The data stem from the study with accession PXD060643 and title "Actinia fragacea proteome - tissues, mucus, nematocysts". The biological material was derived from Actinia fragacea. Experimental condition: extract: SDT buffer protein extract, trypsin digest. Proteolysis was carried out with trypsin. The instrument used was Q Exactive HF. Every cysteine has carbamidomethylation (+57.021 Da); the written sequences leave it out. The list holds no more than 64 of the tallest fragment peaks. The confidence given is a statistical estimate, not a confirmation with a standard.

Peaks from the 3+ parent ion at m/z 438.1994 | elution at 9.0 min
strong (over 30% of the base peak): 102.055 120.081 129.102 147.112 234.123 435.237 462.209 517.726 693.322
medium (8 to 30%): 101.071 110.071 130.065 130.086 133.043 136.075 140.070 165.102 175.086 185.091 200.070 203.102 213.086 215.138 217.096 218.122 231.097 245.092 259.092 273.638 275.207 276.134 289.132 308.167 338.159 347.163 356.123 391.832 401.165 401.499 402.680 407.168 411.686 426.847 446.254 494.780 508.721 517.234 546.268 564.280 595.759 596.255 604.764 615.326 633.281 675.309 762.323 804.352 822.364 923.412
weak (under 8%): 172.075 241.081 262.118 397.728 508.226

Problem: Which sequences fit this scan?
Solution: NFQTEEECKK (prob. 99%)

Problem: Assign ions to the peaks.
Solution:
101.071 Imm-Q
102.055 Imm-E
120.081 Imm-F
129.102 y1-18
130.086 y1-17
133.043 Imm-C(cam)
147.112 y1
203.102 int TE-28
213.086 int TE-18
218.122 y3^2
231.097 int TE
234.123 a2
241.081 int EE-18
245.092 b2-17
259.092 int EE
262.118 b2
273.638 y4-18^2
275.207 y2
276.134 int FQ
289.132 int CK
338.159 y5-18^2
347.163 y5^2
402.680 y6-18^2
411.686 y6^2
435.237 y3
462.209 y7^2
517.234 y8-18^2
517.726 y8-17^2
546.268 y4-18
564.280 y4
675.309 y5-18
693.322 y5
804.352 y6-18
822.364 y6
923.412 y7

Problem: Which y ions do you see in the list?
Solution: y1, y2, y3, y4, y5, y6 and y7.

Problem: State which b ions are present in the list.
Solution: b2.